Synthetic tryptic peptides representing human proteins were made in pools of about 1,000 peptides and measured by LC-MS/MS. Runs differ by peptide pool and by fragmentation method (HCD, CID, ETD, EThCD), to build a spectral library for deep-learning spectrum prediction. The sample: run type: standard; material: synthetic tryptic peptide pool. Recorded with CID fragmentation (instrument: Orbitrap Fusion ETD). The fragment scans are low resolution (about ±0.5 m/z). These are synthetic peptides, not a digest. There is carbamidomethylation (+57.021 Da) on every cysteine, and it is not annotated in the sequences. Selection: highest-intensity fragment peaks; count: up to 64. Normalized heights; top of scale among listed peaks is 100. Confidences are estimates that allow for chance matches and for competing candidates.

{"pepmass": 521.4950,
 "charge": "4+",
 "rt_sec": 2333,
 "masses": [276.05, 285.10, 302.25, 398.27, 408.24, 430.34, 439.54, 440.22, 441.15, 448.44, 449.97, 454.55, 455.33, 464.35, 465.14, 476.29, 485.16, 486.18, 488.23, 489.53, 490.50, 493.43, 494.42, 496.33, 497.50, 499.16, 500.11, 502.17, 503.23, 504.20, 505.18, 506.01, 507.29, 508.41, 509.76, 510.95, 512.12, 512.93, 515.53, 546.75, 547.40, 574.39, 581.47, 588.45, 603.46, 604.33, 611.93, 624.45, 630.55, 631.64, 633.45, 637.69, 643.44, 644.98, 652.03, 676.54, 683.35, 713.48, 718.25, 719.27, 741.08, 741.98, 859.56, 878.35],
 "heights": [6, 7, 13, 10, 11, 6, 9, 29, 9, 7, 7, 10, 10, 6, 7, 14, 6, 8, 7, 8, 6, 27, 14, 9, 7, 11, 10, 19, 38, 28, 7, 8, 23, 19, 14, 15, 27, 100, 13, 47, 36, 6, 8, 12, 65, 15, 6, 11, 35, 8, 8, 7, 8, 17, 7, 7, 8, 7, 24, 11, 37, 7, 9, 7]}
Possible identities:
* GHFNTTHLLALCDYFHH (confident)
Mods: only the fixed ones
Mass error: -1.0 ppm
Observed mass: 2081.951 Da
Peptide ends: one end was not made by the enzyme
Peak assignments:
ion	m/z
y3	440.22
y4++	302.25
y5	718.25
y6	878.35
y7++	496.33
y9++	588.45
y10++	644.98
y11++	713.48
y12+++	509.76
y15+++	630.55
b7++	398.27
b10++	546.75
b12++	683.35
b13++	741.08
b11++ or y4	603.46
y3 iso1	441.15
y5 iso1	719.27